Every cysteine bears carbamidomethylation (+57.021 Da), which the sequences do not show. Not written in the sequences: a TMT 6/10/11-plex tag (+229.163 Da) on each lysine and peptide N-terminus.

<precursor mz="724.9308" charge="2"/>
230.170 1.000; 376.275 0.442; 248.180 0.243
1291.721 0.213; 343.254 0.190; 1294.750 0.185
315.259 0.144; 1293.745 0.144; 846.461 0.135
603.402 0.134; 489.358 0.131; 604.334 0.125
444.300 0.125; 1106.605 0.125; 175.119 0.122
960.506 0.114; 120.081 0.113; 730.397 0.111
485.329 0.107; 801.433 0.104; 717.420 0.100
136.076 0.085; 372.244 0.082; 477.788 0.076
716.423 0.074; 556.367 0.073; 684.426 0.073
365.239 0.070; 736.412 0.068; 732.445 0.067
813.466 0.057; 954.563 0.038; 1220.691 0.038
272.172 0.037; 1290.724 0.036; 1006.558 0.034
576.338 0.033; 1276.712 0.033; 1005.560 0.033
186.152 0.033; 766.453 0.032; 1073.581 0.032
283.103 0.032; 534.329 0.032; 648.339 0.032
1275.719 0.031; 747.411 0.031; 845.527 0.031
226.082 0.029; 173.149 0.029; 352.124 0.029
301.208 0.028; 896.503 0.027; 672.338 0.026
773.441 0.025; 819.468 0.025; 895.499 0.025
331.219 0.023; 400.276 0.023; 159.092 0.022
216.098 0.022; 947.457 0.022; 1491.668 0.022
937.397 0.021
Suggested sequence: LTCLQ(+0.98)NLK
Probability correct: 99%
Close rivals: none
Formula: C58[13C]8H115N13[15N]2O18S | Calculated mass: 1447.8474 Da | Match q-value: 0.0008 | Source protein: Complement decay-accelerating factor (CD55, P08174) | Position in protein: 143-150 | Taxon: Homo sapiens | Residues the ladder does not order: none
Annotated peaks:
ion	m/z
tag ion	230.170
y1	376.275
b1	343.254
a1	315.259
b5	846.461
y3	603.402
y2	489.358
b3	604.334
b2	444.300
y7	1106.605
b6	960.506
b4	717.420
parent-17^2+	716.423
y4	732.445
y6 isotope	1006.558
a3	576.338
y6	1005.560
b7	1073.581
y5	845.527

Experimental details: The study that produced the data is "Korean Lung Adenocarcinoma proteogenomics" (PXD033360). Sample origin: Homo sapiens. Sample details: material: lung tissue; clinical group: never-smoker lung adenocarcinoma without EGFR or ALK alteration; extract: tryptic peptides, high-pH reversed-phase fraction, global proteome; fraction: 16. Peptides were generated by digestion with trypsin. Tandem mass spectra were obtained on Q Exactive by means of HCD fragmentation.